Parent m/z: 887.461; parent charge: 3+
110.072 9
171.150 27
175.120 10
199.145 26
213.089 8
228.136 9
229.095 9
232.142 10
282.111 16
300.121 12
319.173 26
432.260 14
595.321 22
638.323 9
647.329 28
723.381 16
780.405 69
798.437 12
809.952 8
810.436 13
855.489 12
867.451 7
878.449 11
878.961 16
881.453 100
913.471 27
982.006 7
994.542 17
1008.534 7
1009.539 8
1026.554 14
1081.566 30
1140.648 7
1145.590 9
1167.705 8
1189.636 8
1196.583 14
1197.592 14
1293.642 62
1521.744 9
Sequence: VVAQGTLEDILNNPDSITGQYLSGR [0.99]
Mods: none; Matched intensity: 84%; From protein: UvrABC system protein A (uvrA, A0A1M6C3E3); Location: 568-592
Annotation:
- y(8), 881.453
- y(7), 780.405
- y(12), 1293.642
- y(10), 1081.566
- y(12)^2+, 647.329
- b(9), 913.471
- a(2), 171.150
- y(3), 319.173
- b(2), 199.145
- y(5), 595.321
- y(9), 994.542
- y(6), 723.381
- int PDS-H2O, 282.111
- y(11) 13C, 1197.592
- y(4), 432.260
- y(11), 1196.583
- b(10), 1026.554
- int PDS, 300.121
- b(8), 798.437
- y(1), 175.120
- y(2), 232.142
- int LN, 228.136
- y(14), 1521.744
- int NN, 229.095
- y(12)-H2O^2+, 638.323
- int PD, 213.089
- b(10)-NH3, 1009.539
- b(10)-H2O, 1008.534

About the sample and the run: The origin of the sample is Desulfofundulus sp. TPOSR. Sample conditions: strain: TPOSR (DSM 110707); genome: GCF_011393055.1; material: cells; treatment: lactate (20 mM) as electron donor; time: mid-exponential phase. Digested with trypsin. Fragmentation by HCD; spectra measured on Orbitrap Exploris 480.